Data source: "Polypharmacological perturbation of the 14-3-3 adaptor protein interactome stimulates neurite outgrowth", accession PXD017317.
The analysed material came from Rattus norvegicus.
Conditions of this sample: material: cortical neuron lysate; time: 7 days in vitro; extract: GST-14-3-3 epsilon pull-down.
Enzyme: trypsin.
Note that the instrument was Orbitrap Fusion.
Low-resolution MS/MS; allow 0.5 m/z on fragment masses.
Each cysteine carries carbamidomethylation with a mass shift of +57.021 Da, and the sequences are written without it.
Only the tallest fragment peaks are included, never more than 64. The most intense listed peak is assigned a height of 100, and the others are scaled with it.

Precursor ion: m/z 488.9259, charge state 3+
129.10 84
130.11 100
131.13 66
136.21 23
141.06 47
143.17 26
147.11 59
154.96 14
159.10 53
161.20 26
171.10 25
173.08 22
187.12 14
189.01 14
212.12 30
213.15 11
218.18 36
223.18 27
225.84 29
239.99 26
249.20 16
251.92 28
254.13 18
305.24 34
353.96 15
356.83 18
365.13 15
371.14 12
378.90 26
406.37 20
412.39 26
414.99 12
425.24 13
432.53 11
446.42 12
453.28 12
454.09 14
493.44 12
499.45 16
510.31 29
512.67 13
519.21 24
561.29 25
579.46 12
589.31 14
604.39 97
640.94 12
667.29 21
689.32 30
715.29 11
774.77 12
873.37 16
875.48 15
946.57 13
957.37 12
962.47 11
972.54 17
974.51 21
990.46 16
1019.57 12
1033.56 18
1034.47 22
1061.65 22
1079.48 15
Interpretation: GTVSTSSRPVSTSAK - 99%
Mods: none | Elemental formula: C59H105N19O24 | Theoretical neutral mass: 1463.7580 Da | Bonds covered: 11 of 14 | Protein: RCR-type E3 ubiquitin transferase (Mycbp2, A0A8I6A2N3) | Protein positions: 2908-2922 | Observed mass: 1463.756 Da | Residues whose order the peaks leave open: G1-T2, S6-R8
Assignments:
y1 +K: 147.11
y2 +A: 218.18
y3 +S: 305.24
y4 +T: 406.37
y7 +PVS: 689.32
y10 +SSR: 1019.57
y10++: 510.31
y11++ +T: 561.29
y12++ +S: 604.39
b2 +GT: 159.10
b9: 873.37
b10 +V: 972.54
y1-H2O: 129.10
b2-H2O: 141.06